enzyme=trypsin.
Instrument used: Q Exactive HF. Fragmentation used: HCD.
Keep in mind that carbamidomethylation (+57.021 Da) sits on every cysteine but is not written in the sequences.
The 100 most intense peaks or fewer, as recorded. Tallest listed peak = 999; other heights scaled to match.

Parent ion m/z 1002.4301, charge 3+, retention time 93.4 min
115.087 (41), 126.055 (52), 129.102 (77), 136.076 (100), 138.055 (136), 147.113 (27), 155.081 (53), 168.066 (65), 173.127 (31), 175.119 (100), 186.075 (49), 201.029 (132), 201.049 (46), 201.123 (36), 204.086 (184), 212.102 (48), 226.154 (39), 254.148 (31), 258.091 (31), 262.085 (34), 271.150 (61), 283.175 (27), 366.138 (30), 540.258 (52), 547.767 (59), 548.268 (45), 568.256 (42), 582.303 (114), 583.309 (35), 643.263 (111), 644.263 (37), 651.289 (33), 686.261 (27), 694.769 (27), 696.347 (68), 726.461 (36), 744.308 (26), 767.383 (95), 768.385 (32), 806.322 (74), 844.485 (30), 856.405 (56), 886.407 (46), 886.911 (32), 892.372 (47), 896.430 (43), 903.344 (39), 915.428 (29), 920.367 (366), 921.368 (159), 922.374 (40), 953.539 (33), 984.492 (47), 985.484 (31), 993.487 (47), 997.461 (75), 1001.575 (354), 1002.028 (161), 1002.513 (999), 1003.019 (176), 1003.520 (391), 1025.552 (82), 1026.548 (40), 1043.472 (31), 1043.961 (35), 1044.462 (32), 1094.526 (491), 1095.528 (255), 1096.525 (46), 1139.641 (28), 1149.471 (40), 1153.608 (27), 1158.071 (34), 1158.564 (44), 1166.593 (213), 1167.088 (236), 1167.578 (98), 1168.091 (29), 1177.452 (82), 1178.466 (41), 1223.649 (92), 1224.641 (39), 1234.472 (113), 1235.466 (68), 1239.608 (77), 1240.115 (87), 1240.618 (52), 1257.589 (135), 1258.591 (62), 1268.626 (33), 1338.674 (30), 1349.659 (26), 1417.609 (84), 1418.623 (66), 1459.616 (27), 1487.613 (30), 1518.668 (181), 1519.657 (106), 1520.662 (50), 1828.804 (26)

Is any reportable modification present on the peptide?
No modification to report.

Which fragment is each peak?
[(136.076, "Y immonium"), (155.081, "internal GP"), (173.127, "internal VT-CO"), (175.119, "y1+"), (201.123, "internal VT"), (212.102, "internal NP"), (254.148, "internal PGV"), (258.091, "internal PC"), (262.085, "internal TC"), (271.150, "b2+"), (547.767, "y9++"), (548.268, "y9++ M+1"), (568.256, "internal PCGPGV"), (582.303, "y4+"), (583.309, "y4+ M+1"), (643.263, "b5+"), (644.263, "b5+ M+1"), (686.261, "b12-NH3++"), (694.769, "b12++"), (696.347, "y5+"), (744.308, "b13++"), (767.383, "y6+"), (768.385, "y6+ M+1"), (806.322, "b6+"), (886.407, "y15++"), (886.911, "y15++ M+1"), (892.372, "a7+"), (896.430, "y7+"), (903.344, "b7-NH3+"), (920.367, "b7+"), (921.368, "b7+ M+1"), (922.374, "b7+ M+2"), (1043.472, "y18++"), (1094.526, "y9+"), (1095.528, "y9+ M+1"), (1096.525, "y9+ M+2"), (1177.452, "b9+"), (1234.472, "b10+"), (1235.466, "b10+ M+1"), (1257.589, "y10+"), (1258.591, "y10+ M+1"), (1417.609, "y11+"), (1418.623, "y11+ M+1"), (1459.616, "a13+"), (1487.613, "b13+"), (1518.668, "y12+")]

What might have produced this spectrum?
RNPCDYNPCGPGVTCYPTEANPFYR
How sure: 0.99
Also possible: nothing close